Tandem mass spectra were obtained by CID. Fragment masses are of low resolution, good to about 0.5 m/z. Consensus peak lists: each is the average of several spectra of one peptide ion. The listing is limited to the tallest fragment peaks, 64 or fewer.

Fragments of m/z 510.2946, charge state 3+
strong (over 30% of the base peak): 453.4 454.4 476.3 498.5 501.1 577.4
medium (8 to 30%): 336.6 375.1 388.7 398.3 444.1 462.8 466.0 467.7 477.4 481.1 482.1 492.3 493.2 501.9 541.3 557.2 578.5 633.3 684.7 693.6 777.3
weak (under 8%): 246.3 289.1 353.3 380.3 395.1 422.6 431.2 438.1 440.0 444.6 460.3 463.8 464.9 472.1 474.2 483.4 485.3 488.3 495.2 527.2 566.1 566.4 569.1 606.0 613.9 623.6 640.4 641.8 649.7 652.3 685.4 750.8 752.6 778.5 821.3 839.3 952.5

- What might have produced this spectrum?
  AAAALLLQSITTEAR
Match confidence: 0.99

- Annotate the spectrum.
  y2 +AR: 246.3
y3 +E: 375.1
y4 +T: 476.3
y5 +T: 577.4
y7 +SI: 777.3
y8^2 +Q: 453.4
y10^2 +LL: 566.4
b5: 398.3
b8 +LLQ: 752.6
b10 +SI: 952.5
y4 M+1: 477.4
y5 M+1: 578.5